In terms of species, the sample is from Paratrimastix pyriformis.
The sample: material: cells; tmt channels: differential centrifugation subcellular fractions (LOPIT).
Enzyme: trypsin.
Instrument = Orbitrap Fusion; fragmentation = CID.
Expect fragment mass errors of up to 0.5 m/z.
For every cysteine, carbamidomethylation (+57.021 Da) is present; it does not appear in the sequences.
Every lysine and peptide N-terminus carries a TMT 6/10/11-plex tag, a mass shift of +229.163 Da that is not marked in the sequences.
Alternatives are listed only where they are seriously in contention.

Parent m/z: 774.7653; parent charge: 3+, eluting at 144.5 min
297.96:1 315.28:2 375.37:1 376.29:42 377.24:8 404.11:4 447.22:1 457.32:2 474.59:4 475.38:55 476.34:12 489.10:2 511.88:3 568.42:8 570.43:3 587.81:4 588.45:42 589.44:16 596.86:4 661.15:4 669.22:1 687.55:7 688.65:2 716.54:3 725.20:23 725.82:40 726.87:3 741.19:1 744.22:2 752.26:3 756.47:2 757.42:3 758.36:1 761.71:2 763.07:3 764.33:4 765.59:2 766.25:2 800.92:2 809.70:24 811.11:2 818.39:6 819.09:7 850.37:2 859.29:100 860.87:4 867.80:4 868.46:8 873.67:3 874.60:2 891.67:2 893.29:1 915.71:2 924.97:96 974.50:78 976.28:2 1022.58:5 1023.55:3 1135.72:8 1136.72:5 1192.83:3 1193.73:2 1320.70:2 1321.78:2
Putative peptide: VCFQEELGQEVSVLVK
Reliability: secure
Could also be: -
Modifications: only the fixed ones
Theoretical neutral mass: 2321.2707 Da
Precursor error: +1.5 ppm
Share of listed intensity explained: 85%
Cleavages seen: 10 of 15
Measured neutral mass: 2321.274 Da
Fragment ions:
- y1, 376.29
- y2, 475.38
- y3, 588.45
- y4, 687.55
- y6, 873.67
- b4, 764.33
- b6, 1022.58
- b7, 1135.72
- b7²⁺, 568.42
- b8²⁺, 596.86
- b9, 1320.70
- b10²⁺, 725.82
- b12²⁺, 818.39
- b14²⁺, 924.97
- b15²⁺, 974.50
- y2-H2O, 457.32
- y3-H2O, 570.43
- y5-H2O, 756.47
- b8-H2O²⁺, 587.81
- b10-H2O²⁺, 716.54
- b12-H2O²⁺, 809.70
- b13-H2O²⁺, 859.29
- y1+i, 377.24
- y2+i, 476.34
- y3+i, 589.44
- y4+i, 688.65
- y6+i, 874.60
- b6+i, 1023.55
- b7+i, 1136.72
- b9+i, 1321.78